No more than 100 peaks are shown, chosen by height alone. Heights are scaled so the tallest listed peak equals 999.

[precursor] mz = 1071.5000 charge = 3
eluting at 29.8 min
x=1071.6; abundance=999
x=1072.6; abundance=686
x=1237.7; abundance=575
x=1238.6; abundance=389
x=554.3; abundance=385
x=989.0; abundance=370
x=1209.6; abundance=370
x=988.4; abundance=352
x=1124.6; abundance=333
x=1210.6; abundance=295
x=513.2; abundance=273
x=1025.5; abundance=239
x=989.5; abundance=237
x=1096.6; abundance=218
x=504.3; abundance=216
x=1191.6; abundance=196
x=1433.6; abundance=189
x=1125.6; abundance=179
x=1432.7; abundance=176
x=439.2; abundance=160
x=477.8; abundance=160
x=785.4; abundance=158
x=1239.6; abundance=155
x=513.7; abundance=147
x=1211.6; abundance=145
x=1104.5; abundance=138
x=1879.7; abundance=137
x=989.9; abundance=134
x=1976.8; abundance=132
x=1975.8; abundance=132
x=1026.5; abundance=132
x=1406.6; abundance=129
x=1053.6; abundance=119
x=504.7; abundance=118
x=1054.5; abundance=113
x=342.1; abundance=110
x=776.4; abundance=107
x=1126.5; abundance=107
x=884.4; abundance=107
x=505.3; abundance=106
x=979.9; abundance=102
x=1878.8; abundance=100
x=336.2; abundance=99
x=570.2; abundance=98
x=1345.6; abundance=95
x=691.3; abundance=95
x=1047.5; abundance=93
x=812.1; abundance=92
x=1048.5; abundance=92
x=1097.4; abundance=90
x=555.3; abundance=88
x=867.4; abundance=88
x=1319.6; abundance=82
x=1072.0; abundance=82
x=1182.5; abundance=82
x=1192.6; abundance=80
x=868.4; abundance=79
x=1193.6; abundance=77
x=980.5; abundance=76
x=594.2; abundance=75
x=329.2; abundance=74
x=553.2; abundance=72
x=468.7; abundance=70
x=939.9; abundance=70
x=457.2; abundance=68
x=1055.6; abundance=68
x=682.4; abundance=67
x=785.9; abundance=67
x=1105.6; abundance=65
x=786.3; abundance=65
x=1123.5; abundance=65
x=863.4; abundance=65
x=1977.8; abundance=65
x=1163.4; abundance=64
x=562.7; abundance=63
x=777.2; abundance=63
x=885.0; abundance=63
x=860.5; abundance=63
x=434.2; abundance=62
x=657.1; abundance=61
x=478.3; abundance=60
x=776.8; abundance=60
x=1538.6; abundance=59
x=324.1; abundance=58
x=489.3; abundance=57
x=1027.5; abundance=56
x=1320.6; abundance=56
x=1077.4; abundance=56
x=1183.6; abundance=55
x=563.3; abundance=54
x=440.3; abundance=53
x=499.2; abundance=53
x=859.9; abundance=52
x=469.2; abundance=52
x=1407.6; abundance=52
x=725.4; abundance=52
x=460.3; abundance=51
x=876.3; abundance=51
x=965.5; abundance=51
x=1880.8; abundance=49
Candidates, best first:
1) AHREMLESAVLPPEDMSQSGPSGS[Formyl]HPQGPR [favoured]
2) AHREMLESAVLPPEDMSQSGPS[Formyl]GSHPQGPR [outside chance]
Organism: Homo sapiens
Measured neutral mass: 3211.478 Da
Assignments under the best match: 329.2: y3, 457.2: y4, 554.3: y5, 691.3: y6, 863.4: y8, 1047.5: y10, 1104.5: y11, 1191.6: y12, 1319.6: y13, 1406.6: y14, 1878.8: y18, 939.9: y18^2, 1975.8: y19, 988.4: y19^2, 867.4: b7, 434.2: b7^2, 477.8: b8^2, 1025.5: b9, 1124.6: b10, 562.7: b10^2, 1237.7: b11, 1433.6: b27-H2O^2, 1096.6: a10, 1209.6: a11, 513.2: b9^2 or y15^3, 555.3: y5 13C, 1026.5: b9 13C, 1105.6: y11 13C, 1125.6: b10 13C, 1192.6: y12 13C, 1238.6: b11 13C, 1320.6: y13 13C, 1407.6: y14 13C, 1879.7: y18 13C, 1976.8: y19 13C

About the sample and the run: The sample derives from Homo sapiens. Sample conditions: strain: HEK293A; material: cells; genotype: co-transfected NTD-RRP1B and CTD-PP1g split TurboID; treatment: biotin labeling; time: 4 h biotin labeling; extract: streptavidin affinity purification, on-bead digestion. Proteins were cut into peptides with trypsin. The mass spectrometer used was LTQ Orbitrap, with HCD as the fragmentation method. Fragments were measured at unit resolution, so match them within 0.5 m/z.